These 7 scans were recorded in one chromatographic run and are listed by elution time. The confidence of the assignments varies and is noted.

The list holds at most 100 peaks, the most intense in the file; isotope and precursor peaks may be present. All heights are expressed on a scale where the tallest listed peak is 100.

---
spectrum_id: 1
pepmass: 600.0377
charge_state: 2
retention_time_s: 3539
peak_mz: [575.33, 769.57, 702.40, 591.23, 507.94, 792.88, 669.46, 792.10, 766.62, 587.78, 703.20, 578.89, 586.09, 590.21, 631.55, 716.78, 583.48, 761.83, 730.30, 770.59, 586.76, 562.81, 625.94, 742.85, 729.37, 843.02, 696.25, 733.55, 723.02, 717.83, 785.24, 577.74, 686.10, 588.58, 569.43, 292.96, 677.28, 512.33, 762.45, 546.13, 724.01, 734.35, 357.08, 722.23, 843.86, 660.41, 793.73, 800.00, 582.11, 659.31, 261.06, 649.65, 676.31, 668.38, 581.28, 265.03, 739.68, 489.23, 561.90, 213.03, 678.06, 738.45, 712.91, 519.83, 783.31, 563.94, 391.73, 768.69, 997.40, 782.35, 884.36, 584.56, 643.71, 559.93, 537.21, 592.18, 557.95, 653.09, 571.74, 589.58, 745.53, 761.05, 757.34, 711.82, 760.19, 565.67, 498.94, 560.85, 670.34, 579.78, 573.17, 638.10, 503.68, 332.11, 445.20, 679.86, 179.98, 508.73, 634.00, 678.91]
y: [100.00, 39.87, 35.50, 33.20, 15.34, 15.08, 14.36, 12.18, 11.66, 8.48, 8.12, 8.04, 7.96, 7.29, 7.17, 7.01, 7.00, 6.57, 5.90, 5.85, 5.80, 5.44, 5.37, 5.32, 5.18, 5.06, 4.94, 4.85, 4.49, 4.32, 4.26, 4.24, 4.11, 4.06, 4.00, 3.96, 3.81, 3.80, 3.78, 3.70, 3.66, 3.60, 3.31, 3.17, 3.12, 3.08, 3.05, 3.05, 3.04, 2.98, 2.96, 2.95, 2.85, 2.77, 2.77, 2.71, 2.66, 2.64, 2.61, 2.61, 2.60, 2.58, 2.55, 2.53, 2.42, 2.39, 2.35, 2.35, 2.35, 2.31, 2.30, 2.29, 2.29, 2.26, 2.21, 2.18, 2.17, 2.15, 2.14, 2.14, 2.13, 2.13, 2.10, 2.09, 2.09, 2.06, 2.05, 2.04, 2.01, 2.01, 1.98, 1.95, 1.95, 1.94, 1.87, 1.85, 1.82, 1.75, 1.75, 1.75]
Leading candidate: none found

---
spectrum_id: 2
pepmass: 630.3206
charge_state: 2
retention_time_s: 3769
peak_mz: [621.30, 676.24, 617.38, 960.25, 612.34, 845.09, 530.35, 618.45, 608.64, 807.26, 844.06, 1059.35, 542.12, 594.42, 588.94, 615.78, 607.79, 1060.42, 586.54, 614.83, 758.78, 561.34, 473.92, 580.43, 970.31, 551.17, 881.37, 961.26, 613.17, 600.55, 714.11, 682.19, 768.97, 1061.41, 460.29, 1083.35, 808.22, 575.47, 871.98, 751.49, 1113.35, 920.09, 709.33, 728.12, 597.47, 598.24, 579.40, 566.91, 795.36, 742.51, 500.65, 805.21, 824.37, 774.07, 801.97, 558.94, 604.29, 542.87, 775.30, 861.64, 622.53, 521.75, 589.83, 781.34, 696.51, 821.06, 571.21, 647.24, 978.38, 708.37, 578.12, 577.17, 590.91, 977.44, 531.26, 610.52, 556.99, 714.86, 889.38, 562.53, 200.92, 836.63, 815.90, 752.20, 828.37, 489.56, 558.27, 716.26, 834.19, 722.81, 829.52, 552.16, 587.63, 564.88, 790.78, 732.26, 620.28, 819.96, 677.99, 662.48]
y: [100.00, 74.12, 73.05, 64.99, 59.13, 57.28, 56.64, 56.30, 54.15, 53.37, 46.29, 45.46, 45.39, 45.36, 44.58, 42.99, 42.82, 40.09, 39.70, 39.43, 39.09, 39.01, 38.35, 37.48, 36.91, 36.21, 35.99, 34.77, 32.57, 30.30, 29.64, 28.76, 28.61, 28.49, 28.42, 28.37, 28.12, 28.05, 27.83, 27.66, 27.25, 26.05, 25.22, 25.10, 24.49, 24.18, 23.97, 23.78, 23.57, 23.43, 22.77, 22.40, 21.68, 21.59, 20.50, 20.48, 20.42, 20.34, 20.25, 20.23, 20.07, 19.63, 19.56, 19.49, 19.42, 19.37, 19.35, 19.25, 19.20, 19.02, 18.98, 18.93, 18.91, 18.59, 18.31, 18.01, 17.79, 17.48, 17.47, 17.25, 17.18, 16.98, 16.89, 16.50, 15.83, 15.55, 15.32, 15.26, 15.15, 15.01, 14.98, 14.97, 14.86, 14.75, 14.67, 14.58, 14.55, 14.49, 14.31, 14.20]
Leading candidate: SLVDYMYLQK
Certainty: 99%
Marked peaks:
b2 200.92
y8(2+) 530.35
y4 551.17
y4 M+1 552.16
b5 578.12
p-H2O(2+) 621.30
y5 682.19
b6 709.33
y6 845.09
y7 960.25
y7 M+1 961.26
y8 1059.35
b9 1113.35

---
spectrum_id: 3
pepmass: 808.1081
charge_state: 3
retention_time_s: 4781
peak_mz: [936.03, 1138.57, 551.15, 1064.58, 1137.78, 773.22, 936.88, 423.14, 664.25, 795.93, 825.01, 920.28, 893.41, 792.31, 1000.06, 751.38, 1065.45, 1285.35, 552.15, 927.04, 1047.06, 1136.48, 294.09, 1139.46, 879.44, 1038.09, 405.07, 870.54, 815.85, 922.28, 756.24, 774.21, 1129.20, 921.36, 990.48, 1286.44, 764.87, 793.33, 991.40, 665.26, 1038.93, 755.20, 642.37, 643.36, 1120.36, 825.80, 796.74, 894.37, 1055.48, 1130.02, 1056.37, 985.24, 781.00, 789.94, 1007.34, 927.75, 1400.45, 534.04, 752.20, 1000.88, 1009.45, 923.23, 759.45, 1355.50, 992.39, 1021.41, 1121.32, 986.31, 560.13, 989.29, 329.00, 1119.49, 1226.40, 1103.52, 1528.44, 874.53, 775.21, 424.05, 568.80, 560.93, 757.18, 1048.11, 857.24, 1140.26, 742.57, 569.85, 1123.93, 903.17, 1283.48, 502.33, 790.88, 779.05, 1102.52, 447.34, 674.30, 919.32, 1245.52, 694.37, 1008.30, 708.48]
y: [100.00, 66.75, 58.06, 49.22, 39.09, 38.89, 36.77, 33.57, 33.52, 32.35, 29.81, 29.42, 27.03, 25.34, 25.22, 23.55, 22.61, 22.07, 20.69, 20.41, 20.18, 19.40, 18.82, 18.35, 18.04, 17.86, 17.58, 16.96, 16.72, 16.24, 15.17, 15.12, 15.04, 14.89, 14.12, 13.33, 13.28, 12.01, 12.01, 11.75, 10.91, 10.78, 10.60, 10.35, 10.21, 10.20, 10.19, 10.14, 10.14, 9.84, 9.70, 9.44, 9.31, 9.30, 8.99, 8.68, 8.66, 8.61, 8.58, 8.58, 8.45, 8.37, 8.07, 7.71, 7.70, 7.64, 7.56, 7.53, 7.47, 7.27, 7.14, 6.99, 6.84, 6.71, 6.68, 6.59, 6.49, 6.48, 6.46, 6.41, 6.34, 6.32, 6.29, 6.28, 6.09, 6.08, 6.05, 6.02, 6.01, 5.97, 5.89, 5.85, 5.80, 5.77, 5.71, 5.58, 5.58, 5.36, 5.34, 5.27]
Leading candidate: GIQGMPGVPGVSGFPGLPGRPGFIK
Certainty: 85%
Marked peaks:
y15(2+) 764.87
b18-H2O(2+) 815.85
b18(2+) 825.01
y19(2+) 920.28
b13-H2O 1119.49
y11 1138.57
y11 M+1 1139.46

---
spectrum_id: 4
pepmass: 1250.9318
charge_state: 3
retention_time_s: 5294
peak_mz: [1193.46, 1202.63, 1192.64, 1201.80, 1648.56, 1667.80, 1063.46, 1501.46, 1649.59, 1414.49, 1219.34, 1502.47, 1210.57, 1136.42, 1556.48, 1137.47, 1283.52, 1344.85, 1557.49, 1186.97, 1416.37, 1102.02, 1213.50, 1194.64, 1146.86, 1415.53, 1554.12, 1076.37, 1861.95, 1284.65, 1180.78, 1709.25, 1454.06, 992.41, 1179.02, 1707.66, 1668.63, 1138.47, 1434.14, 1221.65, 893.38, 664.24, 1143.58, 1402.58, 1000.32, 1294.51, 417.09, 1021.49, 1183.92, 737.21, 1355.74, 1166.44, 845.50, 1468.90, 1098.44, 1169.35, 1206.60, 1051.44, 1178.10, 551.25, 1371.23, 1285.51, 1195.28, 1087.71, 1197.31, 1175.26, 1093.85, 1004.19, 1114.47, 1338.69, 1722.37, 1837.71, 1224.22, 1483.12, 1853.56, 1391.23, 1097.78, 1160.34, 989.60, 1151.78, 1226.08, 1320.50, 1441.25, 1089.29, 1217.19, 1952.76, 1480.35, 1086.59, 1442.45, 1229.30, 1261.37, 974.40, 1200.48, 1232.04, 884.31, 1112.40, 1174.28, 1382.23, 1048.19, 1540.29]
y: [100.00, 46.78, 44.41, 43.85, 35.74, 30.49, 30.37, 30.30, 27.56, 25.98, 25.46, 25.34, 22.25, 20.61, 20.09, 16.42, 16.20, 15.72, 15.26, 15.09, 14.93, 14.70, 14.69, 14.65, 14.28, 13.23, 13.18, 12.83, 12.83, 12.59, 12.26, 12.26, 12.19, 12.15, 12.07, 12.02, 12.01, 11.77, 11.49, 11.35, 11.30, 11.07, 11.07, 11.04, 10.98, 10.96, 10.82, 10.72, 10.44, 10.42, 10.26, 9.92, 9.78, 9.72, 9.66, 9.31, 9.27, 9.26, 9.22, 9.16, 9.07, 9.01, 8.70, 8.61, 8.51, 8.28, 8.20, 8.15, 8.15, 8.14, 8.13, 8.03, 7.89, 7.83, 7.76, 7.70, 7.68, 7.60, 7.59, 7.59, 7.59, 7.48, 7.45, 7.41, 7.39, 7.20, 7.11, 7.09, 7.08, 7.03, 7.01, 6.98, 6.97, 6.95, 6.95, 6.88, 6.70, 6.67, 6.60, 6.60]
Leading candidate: RAGAEGSSNVFSMFDQTQIQEFKEAFTVIDQNR
Certainty: 90%
Marked peaks:
y3 417.09
y7 845.50
b17-H2O(2+) 884.31
b17(2+) 893.38
y8 992.41
y9 1063.46
b11 1076.37
y18(2+) 1098.44
b30(3+) 1112.40
y10 1192.64
y20(2+) 1229.30
b13 or y21(2+) 1294.51
y11 1320.50
b24(2+) 1344.85
b25-H2O(2+) 1371.23
b26(2+) 1454.06
b28(2+) 1554.12
b15 1556.48
b15 M+1 1557.49
b30(2+) 1667.80
y15 1837.71

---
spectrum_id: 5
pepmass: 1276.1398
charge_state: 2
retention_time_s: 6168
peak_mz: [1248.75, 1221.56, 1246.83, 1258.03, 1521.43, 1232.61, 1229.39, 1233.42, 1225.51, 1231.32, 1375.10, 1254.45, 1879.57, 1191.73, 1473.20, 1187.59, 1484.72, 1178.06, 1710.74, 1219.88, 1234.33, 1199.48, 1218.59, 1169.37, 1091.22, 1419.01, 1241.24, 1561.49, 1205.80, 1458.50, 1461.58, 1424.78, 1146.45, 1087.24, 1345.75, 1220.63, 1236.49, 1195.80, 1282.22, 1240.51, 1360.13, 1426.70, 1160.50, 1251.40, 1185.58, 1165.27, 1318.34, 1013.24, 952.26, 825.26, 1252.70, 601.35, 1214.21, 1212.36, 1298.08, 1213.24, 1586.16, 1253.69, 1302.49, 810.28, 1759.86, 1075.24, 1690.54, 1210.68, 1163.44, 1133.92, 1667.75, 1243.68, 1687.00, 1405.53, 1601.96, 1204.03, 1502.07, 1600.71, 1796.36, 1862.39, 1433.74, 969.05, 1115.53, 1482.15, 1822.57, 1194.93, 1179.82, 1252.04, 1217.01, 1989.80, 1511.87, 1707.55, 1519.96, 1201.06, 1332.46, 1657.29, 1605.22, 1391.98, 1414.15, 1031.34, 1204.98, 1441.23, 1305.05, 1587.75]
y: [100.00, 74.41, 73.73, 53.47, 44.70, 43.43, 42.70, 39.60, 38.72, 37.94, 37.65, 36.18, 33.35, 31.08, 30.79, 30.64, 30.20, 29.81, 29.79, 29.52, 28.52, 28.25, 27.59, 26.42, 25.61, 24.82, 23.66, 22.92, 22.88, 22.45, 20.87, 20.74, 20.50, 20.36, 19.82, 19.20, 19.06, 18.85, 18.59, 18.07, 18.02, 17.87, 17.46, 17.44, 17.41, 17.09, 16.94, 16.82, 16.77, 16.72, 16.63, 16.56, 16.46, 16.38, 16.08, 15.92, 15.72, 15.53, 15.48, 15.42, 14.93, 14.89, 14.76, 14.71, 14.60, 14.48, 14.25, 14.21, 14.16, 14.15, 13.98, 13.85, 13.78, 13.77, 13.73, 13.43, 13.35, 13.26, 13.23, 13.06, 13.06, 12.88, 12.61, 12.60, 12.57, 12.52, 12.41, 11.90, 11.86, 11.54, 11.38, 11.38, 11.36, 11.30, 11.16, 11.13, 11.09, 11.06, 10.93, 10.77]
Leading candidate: LFVQLAGDDMEVSATELMNILNK
Certainty: 90%
Marked peaks:
y5 or b5 601.35
y9 1075.24
y10 1146.45
b12 1318.34
y12 1332.46
b13 1405.53
b14-H2O 1458.50
y13 1461.58
y15 1707.55
y16 1822.57
y17 1879.57

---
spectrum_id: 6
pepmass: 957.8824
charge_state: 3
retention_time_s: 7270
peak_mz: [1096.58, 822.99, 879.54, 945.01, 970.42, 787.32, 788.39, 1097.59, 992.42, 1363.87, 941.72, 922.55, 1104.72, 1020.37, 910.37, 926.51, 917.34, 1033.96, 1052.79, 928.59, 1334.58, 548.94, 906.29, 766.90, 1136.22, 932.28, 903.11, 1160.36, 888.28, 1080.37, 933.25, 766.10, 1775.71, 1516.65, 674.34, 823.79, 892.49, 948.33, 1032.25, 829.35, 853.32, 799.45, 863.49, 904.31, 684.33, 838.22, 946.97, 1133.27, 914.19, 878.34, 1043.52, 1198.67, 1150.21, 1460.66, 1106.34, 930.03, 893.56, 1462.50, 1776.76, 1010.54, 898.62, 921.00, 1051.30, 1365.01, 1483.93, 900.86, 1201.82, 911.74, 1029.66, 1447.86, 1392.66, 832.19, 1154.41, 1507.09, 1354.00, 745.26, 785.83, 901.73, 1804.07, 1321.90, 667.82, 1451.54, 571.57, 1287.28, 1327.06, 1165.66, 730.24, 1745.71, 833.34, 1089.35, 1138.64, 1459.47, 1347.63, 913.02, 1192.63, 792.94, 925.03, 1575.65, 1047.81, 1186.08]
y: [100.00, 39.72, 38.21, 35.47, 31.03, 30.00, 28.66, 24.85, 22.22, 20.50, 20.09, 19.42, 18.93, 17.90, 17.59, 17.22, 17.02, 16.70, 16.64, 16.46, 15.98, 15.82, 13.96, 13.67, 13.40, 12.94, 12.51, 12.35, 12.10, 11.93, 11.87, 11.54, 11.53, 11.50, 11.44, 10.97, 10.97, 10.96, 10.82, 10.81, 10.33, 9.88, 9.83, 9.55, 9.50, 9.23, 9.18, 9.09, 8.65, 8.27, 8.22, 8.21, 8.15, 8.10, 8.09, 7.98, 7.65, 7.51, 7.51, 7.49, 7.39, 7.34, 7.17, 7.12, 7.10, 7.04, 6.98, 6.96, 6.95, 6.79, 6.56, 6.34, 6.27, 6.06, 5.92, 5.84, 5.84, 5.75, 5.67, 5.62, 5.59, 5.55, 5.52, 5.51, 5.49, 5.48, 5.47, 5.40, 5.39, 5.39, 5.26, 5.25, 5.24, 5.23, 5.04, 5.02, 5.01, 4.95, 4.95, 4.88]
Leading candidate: ALDFTQWLM[Oxidation]VLKISLPVIGLDELLK
Certainty: 90%
Marked peaks:
y10(2+) 548.94
y6 730.24
y7 787.32
b14-H2O(2+) 822.99
b15-H2O(2+) 879.54
b15(2+) 888.28
b18(2+) 1043.52
y10 1096.58
y10 M+1 1097.59
y11-NH3 1192.63
b11 1334.58
b13 1575.65
b15 1775.71
b15 M+1 1776.76

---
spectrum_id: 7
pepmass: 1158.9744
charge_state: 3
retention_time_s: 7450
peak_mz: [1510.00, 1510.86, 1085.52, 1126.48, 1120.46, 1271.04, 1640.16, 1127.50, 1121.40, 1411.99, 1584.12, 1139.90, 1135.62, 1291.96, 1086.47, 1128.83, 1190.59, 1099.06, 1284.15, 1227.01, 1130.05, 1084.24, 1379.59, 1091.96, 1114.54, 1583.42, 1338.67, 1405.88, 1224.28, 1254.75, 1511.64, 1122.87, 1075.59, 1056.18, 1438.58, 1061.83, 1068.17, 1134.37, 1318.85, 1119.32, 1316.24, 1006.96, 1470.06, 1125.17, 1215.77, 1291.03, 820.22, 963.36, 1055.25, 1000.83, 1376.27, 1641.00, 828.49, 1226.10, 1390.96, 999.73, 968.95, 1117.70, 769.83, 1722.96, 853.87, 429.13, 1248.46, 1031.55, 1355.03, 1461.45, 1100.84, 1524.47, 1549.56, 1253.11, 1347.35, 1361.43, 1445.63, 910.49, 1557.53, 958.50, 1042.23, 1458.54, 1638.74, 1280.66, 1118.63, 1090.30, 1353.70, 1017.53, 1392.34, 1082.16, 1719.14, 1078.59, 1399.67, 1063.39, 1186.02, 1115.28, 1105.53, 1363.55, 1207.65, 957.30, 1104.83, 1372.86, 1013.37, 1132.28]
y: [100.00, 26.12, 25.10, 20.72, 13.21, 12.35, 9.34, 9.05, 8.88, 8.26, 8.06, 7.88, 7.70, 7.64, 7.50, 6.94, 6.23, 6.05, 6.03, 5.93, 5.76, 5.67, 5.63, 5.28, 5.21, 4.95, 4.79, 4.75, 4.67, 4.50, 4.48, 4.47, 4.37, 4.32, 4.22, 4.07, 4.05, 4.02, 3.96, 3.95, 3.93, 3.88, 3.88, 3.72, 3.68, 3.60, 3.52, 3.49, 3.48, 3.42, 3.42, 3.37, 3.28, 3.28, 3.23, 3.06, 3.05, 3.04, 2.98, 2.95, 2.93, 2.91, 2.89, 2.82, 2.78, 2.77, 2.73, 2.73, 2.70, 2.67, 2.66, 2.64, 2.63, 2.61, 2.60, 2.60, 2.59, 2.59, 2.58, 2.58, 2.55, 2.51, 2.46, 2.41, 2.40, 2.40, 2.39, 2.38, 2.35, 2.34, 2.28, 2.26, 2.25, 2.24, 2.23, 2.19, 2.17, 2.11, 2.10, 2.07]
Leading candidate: VPLFPVFDLSYFIVSIIYLKYEPGAVELSR
Certainty: 50%
Next best: VPLFPVFDLSYFIVSILYLKYEPGAVELSR (confidence 50%)
Marked peaks, assuming the first:
y8 828.49
y10 1120.46
y10 M+1 1121.40
y21(2+) 1224.28
y24(2+) 1411.99
y25(2+) 1461.45
y26(2+) 1510.00
y27(2+) 1583.42
y28(2+) 1640.16

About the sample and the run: Proteolysis: trypsin. These are CID spectra. Expect fragment mass errors of up to 0.5 m/z.